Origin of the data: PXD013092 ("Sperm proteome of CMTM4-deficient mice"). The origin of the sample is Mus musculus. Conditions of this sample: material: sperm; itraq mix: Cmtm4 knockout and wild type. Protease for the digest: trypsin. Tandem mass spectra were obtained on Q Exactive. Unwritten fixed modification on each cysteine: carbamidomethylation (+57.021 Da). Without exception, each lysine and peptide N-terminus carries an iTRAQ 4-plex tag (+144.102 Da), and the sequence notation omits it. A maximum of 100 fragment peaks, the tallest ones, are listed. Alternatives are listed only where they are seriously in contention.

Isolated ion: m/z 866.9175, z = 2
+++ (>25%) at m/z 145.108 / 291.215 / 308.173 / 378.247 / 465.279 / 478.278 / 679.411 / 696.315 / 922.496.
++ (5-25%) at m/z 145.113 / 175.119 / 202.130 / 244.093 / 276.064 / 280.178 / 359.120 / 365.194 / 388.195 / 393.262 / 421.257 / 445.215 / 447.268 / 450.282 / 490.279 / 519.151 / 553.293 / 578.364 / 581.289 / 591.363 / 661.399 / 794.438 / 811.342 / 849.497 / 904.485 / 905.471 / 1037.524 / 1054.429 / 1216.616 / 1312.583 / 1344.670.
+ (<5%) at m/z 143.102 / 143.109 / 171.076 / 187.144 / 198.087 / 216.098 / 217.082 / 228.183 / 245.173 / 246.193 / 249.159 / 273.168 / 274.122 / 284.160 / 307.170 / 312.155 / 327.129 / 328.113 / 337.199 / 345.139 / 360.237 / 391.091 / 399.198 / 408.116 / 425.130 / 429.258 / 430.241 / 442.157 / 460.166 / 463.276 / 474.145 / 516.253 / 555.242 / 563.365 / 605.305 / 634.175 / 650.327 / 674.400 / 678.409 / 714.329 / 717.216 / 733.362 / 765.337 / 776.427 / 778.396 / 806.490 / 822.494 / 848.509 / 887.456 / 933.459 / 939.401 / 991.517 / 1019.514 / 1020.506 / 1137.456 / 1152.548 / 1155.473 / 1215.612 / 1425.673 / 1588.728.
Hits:
#1 YICDN[Deamidated]QDTISSK (0.99)
Mods: deamidation on N5
Elemental formula: C67[13C]6H117N17[15N]2O27S
Calculated mass: 1731.8229 Da
Bond coverage: 11 of 11
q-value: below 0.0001
Protein: Albumin (ALB, P02769)
Organism: Bos taurus
Residues whose order the peaks leave open: none
Ion assignments:
ion	m/z
y1+ +K	291.215
y2+ +S	378.247
y3+ +S	465.279
y4+ +I	578.364
y5+ +T	679.411
y6+ +D	794.438
y7+ +Q	922.496
y8+ +N[Deamidated]	1037.524
y9+ +D	1152.548
y10+ +C	1312.583
y11+ +I	1425.673
b1+ +Y	308.173
b2+ +I	421.257
b3+ +C	581.289
b4+ +D	696.315
b5+ +N[Deamidated]	811.342
b6+ +Q	939.401
b7+ +D	1054.429
b8+ +T	1155.473
y2-H2O+	360.237
y3-H2O+	447.268
y5-H2O+	661.399
y6-H2O+	776.427
y7-H2O+	904.485
y7-NH3+	905.471
y8-H2O+	1019.514
y8-NH3+	1020.506
b8-H2O+	1137.456
a1+	280.178
a2+	393.262
a3+	553.293
internal N[Deamidated]Q-CO	216.098
internal DT	217.082
internal N[Deamidated]Q	244.093
internal IC	274.122
internal CD	276.064
internal QDT-H2O	327.129
internal QDT	345.139
internal DN[Deamidated]Q	359.120
internal CDN[Deamidated]	391.091
internal N[Deamidated]QDT	460.166
internal DN[Deamidated]QD	474.145
internal CDN[Deamidated]Q	519.151
cleaved tag	145.108